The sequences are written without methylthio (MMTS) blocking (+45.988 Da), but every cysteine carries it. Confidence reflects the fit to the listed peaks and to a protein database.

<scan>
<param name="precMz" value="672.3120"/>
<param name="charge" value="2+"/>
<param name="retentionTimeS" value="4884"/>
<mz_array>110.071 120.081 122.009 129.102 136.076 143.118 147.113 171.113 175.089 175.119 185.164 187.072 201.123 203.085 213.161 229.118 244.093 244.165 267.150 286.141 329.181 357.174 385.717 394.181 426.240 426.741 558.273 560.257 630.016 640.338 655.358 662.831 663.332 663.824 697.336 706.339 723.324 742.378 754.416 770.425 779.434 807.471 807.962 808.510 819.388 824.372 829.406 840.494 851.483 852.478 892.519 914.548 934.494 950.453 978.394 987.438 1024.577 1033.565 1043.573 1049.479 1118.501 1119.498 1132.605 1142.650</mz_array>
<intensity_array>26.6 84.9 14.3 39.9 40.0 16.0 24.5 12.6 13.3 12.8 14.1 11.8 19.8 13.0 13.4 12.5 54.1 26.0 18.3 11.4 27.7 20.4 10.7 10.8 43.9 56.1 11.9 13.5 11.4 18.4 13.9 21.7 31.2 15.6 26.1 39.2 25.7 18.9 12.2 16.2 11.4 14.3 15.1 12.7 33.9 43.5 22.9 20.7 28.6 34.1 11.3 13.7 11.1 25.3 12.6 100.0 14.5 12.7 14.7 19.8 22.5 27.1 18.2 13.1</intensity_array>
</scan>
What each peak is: 136.08 Y immonium, 175.12 y1, 187.07 b2, 244.09 b3, 329.18 a4, 357.17 b4, 723.32 y6, 824.37 y7, 987.44 y8
Call: DAGIYTCIATNR (prob. 99%)
Precursor error: +6.3 ppm
Intensity explained: 23%
Bond coverage: 6 of 11
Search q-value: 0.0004
Order taken from the database: D1-A2, C7-N11

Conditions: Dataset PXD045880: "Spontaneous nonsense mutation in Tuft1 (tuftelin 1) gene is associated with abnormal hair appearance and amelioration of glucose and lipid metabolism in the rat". Sample species: Rattus norvegicus. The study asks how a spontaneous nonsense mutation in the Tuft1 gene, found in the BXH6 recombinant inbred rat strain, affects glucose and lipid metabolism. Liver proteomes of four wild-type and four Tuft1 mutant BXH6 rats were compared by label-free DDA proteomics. Recorded for this sample: strain: BXH6 recombinant inbred; material: liver; genotype: wild type. Protease: trypsin. Fragmentation was carried out by HCD, with Orbitrap Exploris 480 as the instrument.